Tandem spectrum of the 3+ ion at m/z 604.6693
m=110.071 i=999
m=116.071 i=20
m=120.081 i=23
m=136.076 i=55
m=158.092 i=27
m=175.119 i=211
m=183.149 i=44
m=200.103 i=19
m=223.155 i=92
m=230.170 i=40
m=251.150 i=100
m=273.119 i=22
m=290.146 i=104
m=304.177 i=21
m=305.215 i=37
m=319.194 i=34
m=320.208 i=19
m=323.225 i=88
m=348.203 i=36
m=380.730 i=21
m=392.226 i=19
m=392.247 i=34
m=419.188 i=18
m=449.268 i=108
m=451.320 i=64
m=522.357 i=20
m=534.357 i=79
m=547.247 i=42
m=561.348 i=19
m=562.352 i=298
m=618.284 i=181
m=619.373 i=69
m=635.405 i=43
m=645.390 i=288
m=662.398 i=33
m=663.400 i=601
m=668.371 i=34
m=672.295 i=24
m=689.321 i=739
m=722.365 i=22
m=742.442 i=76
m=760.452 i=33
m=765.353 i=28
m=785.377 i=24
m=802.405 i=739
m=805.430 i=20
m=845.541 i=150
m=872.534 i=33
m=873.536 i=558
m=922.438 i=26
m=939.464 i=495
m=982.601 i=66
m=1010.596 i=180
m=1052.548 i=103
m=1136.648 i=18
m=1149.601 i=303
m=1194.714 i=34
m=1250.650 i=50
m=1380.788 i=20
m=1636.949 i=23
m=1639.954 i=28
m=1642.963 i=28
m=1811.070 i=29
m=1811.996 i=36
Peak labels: 175.119 y1+, 290.146 y2+, 419.188 y3+, 547.247 y4+, 618.284 y5+, 689.321 y6+, 802.405 y7+, 939.464 y8+, 1052.548 y9+, 1149.601 y10+, 1250.650 y11+, 392.247 b1+, 449.268 b2+, 562.352 b3+, 663.400 b4+, 760.452 b5+, 873.536 b6+, 1010.596 b7+, 1194.714 b9+, 158.092 y1-NH3+, 273.119 y2-NH3+, 672.295 y6-NH3+, 785.377 y7-NH3+, 922.438 y8-NH3+, 645.390 b4-H2O+, 742.442 b5-H2O+, 534.357 a3+, 635.405 a4+, 845.541 a6+, 982.601 a7+, 1811.996 p+, 200.103 AQ internal, 223.155 LH-CO internal, 251.150 LH internal, 348.203 PLH internal, 110.071 H immonium, 305.215 cleaved tag
Peptide call: [TMTpro]-SGLTPLHLAAQEDR [0.99]
Modified residues: a TMTpro tag on the N-terminus
Calculated mass: 1810.9862 Da
Mass error: -0.1 ppm
Bonds covered: 13 of 13
Source protein: Ankyrin-3 (Ank3, O70511)
Position in protein: 704-717
Neutral mass: 1810.986 Da
Residues the ladder does not order: none

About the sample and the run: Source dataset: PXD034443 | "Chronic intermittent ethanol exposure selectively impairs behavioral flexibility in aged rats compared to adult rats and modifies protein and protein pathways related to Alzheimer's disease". The sample was prepared from Rattus norvegicus. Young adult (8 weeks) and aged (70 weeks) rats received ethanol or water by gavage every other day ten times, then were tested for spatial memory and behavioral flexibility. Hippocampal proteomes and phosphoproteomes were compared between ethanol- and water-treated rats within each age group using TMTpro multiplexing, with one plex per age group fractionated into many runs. Digestion: trypsin. Acquired on Q Exactive HF.